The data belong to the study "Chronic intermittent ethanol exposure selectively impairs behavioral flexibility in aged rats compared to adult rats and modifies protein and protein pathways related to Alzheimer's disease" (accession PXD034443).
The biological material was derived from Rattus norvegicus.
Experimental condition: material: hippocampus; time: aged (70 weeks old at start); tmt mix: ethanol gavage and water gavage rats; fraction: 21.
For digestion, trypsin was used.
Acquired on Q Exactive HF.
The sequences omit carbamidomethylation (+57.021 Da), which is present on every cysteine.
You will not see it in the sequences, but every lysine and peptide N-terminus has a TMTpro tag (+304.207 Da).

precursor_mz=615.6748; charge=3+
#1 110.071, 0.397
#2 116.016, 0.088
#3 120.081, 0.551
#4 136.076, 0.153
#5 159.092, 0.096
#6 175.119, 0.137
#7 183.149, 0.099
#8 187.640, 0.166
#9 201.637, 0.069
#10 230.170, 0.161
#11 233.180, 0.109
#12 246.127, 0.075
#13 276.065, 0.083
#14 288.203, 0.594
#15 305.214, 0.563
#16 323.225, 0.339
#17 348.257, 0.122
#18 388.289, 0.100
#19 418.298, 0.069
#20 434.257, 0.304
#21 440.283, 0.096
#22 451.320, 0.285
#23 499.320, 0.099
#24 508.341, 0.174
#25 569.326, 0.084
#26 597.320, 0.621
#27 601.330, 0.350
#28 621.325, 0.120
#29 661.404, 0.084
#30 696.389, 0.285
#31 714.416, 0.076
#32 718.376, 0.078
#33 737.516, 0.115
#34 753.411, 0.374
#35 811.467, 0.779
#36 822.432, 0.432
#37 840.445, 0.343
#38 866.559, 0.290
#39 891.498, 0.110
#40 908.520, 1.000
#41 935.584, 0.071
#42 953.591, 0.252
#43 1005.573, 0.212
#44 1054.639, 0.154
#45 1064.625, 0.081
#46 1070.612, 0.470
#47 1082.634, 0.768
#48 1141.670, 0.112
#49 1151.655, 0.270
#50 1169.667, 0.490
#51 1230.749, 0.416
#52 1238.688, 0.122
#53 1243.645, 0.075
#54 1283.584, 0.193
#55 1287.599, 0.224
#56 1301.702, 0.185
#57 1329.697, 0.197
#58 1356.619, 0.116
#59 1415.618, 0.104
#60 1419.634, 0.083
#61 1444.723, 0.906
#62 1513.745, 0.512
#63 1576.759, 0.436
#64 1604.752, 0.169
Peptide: EYVGSPPPLPTDIR
Chance of being right: 0.99
Modified residues: only the fixed ones
Mass error: +1.1 ppm
Intensity explained: 39%
Backbone bonds with an ion: 11 of 13
Protein: Vacuolar fusion protein MON1 homolog (Mon1a, B1WC06)
Position in protein: 75-88
Protein's organism: Rattus norvegicus
Observed mass: 1844.003 Da
Order taken from the database: P10-D12
Annotated peaks:
136.076: immonium Y
175.119: y1
288.203: y2
305.214: cleaved tag
434.257: b1
569.326: a2
597.320: b2
601.330: y5
621.325: int(PPLPTD)
696.389: b3
714.416: y6
753.411: b4
811.467: y7
822.432: b5-H2O
840.445: b5
891.498: y8-NH3
908.520: y8
1005.573: y9